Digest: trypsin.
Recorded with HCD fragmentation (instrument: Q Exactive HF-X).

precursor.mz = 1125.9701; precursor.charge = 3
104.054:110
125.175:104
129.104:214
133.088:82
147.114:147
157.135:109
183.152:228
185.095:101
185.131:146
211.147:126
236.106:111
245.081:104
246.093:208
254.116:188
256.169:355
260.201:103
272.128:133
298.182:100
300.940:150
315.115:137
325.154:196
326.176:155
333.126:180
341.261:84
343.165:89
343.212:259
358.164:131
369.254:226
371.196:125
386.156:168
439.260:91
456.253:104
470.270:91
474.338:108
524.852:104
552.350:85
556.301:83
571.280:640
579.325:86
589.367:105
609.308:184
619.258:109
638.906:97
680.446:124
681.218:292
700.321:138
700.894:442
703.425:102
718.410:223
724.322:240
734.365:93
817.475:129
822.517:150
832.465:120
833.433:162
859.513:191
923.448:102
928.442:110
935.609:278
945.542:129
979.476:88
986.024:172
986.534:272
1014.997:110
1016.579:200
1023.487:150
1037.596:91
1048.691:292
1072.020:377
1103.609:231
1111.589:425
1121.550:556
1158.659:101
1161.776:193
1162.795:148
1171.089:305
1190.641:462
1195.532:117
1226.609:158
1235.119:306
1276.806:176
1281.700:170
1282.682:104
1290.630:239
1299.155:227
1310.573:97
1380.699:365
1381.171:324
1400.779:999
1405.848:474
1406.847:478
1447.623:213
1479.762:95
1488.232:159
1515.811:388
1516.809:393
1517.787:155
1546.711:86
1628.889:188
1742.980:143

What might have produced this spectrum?
ALALKPDILLLDEPSSALDPISSAQVEDTLLK - almost certain, 99%

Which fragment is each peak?
1400.779 [y13], 571.280 [int PSSALD], 1406.847 [b13 M+1], 1405.848 [b13], 1190.641 [y11], 700.894 [y13++], 1516.809 [y14 M+1], 1515.811 [y14], 256.169 [b3], 1048.691 [b10], 935.609 [b9], 986.534 [y19++ M+1], 1103.609 [y10], 369.254 [b4], 718.410 [y6], 129.104 [y1-H2O], 1016.579 [y9], 1161.776 [b11], 254.116 [int PSS-H2O], 1628.889 [y15], 1276.806 [b12], 986.024 [y19++], 326.176 [int PDI], 822.517 [b8], 147.114 [y1], 185.131 [b2], 272.128 [int PSS], 358.164 [int LDE], 817.475 [y7], 945.542 [y8], 157.135 [a2], 474.338 [y4], 589.367 [y5], 524.852 [b10++], 456.253 [int PSSAL], 260.201 [y2], 703.425 [b13++], 298.182 [int PIS], 638.906 [b12++], 439.260 [int PDIL], 343.165 [int PSSA], 552.350 [int PDILL], 341.261 [a4]

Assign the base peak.
m/z 1400.779 is due to y13, that is, the last 13 residues (PISSAQVEDTLLK), charge 1+.

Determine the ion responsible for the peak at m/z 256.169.
The ion b3 gives the peak at m/z 256.169; it corresponds to the first 3 residues (ALA), charge 1+.